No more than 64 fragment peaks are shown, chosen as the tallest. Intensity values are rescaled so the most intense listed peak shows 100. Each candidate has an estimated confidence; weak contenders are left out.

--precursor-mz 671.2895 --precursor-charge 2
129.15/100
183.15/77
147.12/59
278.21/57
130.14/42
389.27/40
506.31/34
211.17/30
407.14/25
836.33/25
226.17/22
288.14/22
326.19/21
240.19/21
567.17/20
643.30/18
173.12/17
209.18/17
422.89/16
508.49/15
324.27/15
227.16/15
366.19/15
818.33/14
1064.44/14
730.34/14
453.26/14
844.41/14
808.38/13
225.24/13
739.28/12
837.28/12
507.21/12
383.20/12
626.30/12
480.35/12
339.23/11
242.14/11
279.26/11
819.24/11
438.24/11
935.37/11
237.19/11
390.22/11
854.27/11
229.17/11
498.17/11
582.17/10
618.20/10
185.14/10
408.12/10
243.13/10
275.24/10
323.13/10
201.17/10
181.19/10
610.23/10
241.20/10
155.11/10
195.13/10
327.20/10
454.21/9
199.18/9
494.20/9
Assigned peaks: y1-H2O = 129.15, y1 = 147.12, a2 = 183.15, b2 = 211.17, y2 = 278.21, b3 = 326.19, b4-NH3 = 366.19, b4 = 383.20, y3 = 407.14, y7++ = 422.89, b5 = 498.17, y4 = 506.31, y4 isotope = 507.21, y5-NH3 = 626.30, y5 = 643.30, y6 = 730.34, a8 = 808.38, b8-H2O = 818.33, b8 = 836.33, b8 isotope = 837.28, y7 = 844.41, b9 = 935.37, b10 = 1064.44
Candidate peptides:
1. [Ammonia-loss]-QVDGDNSHVEMK, probability 99%
Elemental formula: C54H84N16O22S
Precursor mass error: -1.7 ppm
Explained intensity: 52%
Source protein: Transferrin receptor protein 1 (Tfrc, Q62351)
Species: Mus musculus
Observed mass: 1340.564 Da
Order not fixed by the main ion series: Q1-V2

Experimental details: The sample was taken from Mus musculus. The study asks how inhibiting Hsp90 in the spinal cord changes mu-opioid receptor signaling and morphine pain relief in mice. For proteomics, spinal cord lysates from mice treated intrathecally with the Hsp90 inhibitor 17-AAG or with vehicle (3 mice each) were compared by label-free quantitative proteomics. Mass spectrometer used: Orbitrap Fusion Lumos. The fragment scans are low resolution (about ±0.5 m/z).